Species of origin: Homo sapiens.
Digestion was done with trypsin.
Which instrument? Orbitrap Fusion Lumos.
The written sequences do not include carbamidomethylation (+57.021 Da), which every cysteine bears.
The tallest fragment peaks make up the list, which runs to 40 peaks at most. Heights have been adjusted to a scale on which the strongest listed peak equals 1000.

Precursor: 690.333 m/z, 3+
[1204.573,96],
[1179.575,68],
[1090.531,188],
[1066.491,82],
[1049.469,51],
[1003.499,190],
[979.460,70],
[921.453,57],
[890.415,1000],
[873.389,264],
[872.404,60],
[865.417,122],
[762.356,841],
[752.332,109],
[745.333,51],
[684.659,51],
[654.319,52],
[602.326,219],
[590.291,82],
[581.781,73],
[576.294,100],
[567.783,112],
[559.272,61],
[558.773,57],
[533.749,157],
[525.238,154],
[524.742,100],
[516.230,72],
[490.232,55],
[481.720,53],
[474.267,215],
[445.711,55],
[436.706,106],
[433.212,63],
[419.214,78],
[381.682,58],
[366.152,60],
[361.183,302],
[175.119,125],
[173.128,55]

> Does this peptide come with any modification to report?
No.

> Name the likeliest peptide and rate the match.
NNHKEEINSLQCQLGER (very high, 99%)

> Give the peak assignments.
175.12 (y1); 361.18 (y3); 366.15 (b3); 381.68 (y6²⁺); 433.21 (b7²⁺); 436.71 (y7-H2O²⁺); 445.71 (y7²⁺); 474.27 (y4); 481.72 (b8-NH3²⁺); 490.23 (b8²⁺); 524.74 (b9-H2O²⁺); 525.24 (b9-NH3²⁺); 533.75 (b9²⁺); 581.78 (b10-NH3²⁺); 590.29 (b10²⁺); 602.33 (y5); 654.32 (b11²⁺); 684.66 (precursor-NH3³⁺); 745.33 (y6-NH3); 752.33 (b6); 762.36 (y6); 865.42 (b7); 872.40 (y7-H2O); 873.39 (y7-NH3); 890.42 (y7); 979.46 (b8); 1003.50 (y8); 1049.47 (b9-NH3); 1066.49 (b9); 1090.53 (y9); 1179.58 (b10); 1204.57 (y10)

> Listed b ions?
b3, b6, b7, b8, b9, b10 and b11.

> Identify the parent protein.
Keratin, type I cytoskeletal 39 (KRT39, Q6A163), residues 232 to 248.

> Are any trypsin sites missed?
1, namely after K4.

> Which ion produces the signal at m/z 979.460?
Peak at m/z 979.460, assigned b8: the first 8 residues (NNHKEEIN), charge 1+.